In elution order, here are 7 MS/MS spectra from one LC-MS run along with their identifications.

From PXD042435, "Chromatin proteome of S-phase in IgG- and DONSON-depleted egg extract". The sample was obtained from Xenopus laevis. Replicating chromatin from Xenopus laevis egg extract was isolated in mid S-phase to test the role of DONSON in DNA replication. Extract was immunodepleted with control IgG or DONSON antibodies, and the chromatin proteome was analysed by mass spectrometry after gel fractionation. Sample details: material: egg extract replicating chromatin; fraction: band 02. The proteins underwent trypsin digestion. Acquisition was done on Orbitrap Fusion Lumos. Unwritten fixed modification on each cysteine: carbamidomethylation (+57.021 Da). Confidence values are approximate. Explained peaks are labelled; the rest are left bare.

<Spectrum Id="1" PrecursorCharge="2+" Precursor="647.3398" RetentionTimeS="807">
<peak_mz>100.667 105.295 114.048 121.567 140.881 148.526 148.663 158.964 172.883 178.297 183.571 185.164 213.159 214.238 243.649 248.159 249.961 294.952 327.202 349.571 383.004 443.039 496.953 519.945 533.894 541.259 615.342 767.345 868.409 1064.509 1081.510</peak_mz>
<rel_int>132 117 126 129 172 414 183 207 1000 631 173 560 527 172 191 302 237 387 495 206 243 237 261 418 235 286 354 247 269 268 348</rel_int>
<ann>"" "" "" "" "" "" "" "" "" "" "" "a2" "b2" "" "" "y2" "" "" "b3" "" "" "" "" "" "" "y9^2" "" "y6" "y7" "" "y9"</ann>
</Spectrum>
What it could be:
1. VLNVTKDM[+15.9949]ETK (near certain, 99%)
Cleavages seen: 5 of 10
Observed mass: 1292.665 Da

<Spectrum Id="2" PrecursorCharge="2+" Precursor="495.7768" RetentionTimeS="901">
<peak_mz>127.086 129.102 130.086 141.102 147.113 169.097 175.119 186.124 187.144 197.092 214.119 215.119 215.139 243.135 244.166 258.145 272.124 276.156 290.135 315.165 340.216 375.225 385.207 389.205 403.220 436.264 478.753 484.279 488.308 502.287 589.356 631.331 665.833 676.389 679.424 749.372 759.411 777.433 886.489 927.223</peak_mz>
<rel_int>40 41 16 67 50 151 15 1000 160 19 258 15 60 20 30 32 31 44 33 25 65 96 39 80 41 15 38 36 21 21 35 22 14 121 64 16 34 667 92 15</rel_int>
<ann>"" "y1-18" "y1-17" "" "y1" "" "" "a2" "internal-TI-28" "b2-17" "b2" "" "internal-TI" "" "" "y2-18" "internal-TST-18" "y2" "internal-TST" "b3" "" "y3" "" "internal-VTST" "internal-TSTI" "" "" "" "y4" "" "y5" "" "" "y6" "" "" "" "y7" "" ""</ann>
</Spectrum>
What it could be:
1. NVTSTIVEK (near certain, 99%)
Cleavages seen: 7 of 8
Observed mass: 989.539 Da

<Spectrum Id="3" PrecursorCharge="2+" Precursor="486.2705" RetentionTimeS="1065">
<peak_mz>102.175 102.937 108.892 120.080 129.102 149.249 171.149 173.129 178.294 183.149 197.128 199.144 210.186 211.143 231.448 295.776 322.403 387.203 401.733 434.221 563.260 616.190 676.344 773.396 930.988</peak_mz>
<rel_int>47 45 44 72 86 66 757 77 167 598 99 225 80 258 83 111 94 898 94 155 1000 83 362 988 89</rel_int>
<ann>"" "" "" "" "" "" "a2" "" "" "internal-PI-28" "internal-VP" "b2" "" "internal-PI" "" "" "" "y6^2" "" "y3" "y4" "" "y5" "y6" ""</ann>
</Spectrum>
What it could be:
1. VVPIEVCR (near certain, 99%)
Cleavages seen: 4 of 7
Observed mass: 970.526 Da

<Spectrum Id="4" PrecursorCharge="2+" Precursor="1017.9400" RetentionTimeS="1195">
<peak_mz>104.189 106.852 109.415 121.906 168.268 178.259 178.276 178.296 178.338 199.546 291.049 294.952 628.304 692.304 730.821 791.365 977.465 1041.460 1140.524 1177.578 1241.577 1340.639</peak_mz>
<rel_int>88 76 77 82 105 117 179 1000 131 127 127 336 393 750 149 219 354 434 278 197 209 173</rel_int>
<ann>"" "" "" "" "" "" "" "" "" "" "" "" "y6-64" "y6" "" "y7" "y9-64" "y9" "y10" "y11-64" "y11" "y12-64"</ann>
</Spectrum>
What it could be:
1. DNQDGTYTVSYVPDM[+15.9949]TGR (very likely, 90%)
Cleavages seen: 5 of 17
Observed mass: 2033.865 Da

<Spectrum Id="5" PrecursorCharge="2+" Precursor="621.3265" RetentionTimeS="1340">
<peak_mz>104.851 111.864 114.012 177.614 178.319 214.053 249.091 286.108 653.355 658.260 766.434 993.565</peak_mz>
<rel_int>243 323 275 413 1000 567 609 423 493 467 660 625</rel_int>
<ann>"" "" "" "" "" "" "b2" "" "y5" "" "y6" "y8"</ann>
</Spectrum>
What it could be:
1. TM[+15.9949]NLLEYTIK (very likely, 90%)
Cleavages seen: 3 of 9
Observed mass: 1240.638 Da

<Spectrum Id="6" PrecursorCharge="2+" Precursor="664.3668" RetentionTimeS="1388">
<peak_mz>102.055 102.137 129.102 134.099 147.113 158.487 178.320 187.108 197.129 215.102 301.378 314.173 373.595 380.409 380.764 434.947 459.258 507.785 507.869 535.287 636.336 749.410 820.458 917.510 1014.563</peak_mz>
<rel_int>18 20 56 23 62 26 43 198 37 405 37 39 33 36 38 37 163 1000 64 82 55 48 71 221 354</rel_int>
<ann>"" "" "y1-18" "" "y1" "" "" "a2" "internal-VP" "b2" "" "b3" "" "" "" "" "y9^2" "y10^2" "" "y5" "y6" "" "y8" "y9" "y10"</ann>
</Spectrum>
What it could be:
1. DVVPPALTPSGFK (near certain, 99%)
Cleavages seen: 7 of 12
Observed mass: 1326.719 Da

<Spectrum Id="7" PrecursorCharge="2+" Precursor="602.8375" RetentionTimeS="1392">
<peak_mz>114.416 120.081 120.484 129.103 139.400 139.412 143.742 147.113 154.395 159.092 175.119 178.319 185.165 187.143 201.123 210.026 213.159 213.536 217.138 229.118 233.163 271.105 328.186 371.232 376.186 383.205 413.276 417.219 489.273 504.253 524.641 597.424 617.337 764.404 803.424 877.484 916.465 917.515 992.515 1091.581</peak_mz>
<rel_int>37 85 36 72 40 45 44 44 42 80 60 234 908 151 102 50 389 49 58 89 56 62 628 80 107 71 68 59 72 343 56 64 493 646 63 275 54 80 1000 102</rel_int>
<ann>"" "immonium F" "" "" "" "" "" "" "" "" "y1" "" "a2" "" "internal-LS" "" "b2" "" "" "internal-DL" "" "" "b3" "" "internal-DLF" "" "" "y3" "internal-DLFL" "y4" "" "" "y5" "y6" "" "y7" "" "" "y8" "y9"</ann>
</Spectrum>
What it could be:
1. LVDLFLSNQR (near certain, 99%)
Cleavages seen: 8 of 9
Observed mass: 1203.660 Da